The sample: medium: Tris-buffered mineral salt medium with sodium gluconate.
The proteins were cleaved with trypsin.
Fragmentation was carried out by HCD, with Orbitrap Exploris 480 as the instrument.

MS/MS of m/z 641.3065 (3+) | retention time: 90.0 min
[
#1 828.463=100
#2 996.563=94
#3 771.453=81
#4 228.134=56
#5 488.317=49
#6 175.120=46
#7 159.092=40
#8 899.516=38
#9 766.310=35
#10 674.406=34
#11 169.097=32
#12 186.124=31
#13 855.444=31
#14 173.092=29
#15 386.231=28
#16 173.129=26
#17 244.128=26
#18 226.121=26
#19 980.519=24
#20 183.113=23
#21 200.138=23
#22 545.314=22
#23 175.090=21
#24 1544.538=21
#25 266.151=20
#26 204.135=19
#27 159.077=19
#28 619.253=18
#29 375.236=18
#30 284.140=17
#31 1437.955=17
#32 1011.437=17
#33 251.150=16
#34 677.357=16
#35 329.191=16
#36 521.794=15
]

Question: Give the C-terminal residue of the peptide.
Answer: R, arginine.

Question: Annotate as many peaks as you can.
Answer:
159.092 → imm(W)
169.097 → b2-NH3+
175.120 → y1+
186.124 → b2+
226.121 → b3-NH3+
284.140 → internal PW
329.191 → y5-NH3++
375.236 → y3+
386.231 → y6++
488.317 → y4+
619.253 → b6+
674.406 → y5+
771.453 → y6+
899.516 → y8+
996.563 → y9+

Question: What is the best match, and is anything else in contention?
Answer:
1) GKGC(+57.02)DTFC(+57.02)PAGPWLVTR [99%]

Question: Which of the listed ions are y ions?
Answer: y1, y3, y4, y5, y6, y8 and y9.

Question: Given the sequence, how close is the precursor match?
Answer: m/z (calc) = 641.3064; error = +0.1 ppm.

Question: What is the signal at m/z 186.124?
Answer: The signal at m/z 186.124 corresponds to b2+, namely the first 2 residues (GK), charge 1+.

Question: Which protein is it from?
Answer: Fumarylacetoacetate hydrolase family protein (Rmet_0020, Q1LSH0), residues 171 to 187.